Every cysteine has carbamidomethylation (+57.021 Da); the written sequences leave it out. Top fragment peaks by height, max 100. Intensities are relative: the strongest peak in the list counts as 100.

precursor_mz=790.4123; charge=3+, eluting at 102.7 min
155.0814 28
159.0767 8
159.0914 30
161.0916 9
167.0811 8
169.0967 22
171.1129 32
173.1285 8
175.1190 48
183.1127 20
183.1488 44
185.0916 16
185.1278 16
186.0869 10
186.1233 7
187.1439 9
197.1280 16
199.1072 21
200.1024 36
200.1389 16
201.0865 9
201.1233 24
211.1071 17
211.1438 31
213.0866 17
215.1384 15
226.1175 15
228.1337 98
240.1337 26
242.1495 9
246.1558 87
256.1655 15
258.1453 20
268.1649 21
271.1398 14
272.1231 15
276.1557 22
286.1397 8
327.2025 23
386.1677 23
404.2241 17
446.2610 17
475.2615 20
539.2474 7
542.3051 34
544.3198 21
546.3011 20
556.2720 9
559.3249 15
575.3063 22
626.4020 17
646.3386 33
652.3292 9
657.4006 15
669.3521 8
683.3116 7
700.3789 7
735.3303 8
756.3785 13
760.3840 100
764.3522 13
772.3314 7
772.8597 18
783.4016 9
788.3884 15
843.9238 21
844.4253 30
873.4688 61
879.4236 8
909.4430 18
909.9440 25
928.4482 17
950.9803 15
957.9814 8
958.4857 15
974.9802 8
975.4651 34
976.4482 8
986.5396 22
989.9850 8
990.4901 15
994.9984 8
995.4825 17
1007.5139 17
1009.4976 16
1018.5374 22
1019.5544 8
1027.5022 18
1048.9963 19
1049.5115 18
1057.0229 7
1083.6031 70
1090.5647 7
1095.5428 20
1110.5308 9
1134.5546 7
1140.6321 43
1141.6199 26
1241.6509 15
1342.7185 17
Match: LNVGDGLSDGVTTGPLINAEAVEK [99%]
Matched intensity: 39%
Bond coverage: 16 of 23
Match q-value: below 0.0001
From protein: Succinate-semialdehyde dehydrogenase (gabD-2, Q5LN84)
Organism: Ruegeria pomeroyi
Order taken from the database: L1-N2, G4-G6, D9-G10, A21-V22, E23-K24
Matched peaks: y7 (760.3840), b2 (228.1337), y10 (1083.6031), y8 (873.4688), y11 (1140.6321), y10^2 (542.3051), y6 (646.3386), int(NVGD) (386.1677), b3 (327.2025), y2 (276.1557), y9 (986.5396), y5 (575.3063), int(GPL) (268.1649), y2-18 (258.1453), b11 (1027.5022), y13 (1342.7185), y4 (446.2610), b2-17 (211.1071), b10 (928.4482), b11-18 (1009.4976), a2 (200.1389), int(VGD) (272.1231), int(NVG) (271.1398), b8 (756.3785), b6 (556.2720), b12-18 (1110.5308), b7-17 (652.3292), b7 (669.3521), int(DGL) (286.1397), b6-17 (539.2474)

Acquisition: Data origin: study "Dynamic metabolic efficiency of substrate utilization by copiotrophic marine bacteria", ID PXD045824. The study covers Alteromonas macleodii and Ruegeria pomeroyi DSS-3. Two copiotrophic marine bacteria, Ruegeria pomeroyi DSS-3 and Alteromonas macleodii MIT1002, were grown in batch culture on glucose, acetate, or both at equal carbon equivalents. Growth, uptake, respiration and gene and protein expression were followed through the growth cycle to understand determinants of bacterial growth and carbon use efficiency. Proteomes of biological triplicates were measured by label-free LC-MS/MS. Sample details: strain: DSS-3; material: cells; medium: acetate. Proteolytic enzyme: trypsin. Source instrument: Orbitrap Fusion.